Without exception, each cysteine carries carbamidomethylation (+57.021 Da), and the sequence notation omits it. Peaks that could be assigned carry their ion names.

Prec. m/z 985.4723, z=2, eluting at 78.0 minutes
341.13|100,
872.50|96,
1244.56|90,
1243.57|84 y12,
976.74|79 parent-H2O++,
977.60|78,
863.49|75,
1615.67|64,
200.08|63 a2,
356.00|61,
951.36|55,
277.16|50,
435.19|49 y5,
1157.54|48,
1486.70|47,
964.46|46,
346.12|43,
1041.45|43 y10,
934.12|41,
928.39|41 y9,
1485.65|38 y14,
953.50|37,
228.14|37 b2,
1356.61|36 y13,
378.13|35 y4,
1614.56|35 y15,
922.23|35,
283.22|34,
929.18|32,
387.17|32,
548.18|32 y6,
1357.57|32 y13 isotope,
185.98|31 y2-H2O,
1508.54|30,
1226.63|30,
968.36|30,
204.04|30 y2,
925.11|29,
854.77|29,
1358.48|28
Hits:
1. NLQEEISDLTEQLGSSGK with a sodium ion in place of a proton (+21.982 Da) (unlocalised) (prob. 90%)
Protein: Myosin-7 (MYH7, P12883)
Protein's organism: Homo sapiens
Neutral mass: 1968.930 Da

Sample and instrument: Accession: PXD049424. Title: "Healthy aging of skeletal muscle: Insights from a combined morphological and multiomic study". Source organism: Homo sapiens. Sample conditions: material: skeletal muscle biopsy; clinical group: healthy (no neuromuscular disorder); extract: whole tissue protein lysate, tryptic digest. Protease: trypsin. MS instrument: Orbitrap Fusion Lumos | fragmentation: HCD. Fragment m/z values are accurate only to about 0.5.